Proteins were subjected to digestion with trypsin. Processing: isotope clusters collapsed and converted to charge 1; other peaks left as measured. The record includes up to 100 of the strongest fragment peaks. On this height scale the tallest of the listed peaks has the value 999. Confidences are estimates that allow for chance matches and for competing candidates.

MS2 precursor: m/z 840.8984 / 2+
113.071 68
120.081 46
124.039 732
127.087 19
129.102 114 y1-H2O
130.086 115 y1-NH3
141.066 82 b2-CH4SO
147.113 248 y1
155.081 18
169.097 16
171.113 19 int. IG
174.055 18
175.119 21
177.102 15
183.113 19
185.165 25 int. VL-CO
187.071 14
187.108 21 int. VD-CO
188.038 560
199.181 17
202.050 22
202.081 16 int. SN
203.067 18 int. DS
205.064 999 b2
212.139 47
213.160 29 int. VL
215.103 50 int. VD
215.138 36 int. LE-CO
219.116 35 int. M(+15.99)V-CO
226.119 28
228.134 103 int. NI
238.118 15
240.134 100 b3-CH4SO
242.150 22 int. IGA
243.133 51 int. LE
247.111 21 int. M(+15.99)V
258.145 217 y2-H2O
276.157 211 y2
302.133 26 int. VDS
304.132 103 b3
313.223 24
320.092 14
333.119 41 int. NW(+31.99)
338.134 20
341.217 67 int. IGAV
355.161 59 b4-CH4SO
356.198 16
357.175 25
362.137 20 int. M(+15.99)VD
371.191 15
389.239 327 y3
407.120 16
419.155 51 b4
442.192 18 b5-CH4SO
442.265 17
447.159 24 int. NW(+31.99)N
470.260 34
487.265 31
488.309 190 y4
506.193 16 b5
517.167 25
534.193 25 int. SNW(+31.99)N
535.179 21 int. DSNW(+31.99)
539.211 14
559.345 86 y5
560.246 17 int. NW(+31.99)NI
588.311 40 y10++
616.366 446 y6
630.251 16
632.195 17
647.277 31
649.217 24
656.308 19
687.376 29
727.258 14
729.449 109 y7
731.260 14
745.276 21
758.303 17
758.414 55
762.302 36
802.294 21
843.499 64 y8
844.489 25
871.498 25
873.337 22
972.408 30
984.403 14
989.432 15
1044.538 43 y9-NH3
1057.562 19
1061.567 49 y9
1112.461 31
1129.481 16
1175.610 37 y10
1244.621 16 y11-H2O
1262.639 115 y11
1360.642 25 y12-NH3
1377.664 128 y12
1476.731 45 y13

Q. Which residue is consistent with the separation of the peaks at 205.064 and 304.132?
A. The spacing comes out at 99.068. That corresponds to valine (V), residue mass 99.068.

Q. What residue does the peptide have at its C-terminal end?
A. K, lysine.

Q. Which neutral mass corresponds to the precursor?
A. Taking the proton mass 1.00728 off the m/z and then multiplying by 2 gives 1679.782 Da.

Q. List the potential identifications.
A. GM(+15.99)VDSNW(+31.99)NIGAVLEK
Confidence: 90%

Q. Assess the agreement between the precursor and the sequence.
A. Using the theoretical m/z of 840.8985, one obtains an error of -0.1 ppm.

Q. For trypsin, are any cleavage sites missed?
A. It has none.

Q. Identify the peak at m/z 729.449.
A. Peak m/z 729.449 -> y7: the last 7 residues (IGAVLEK), charge 1+.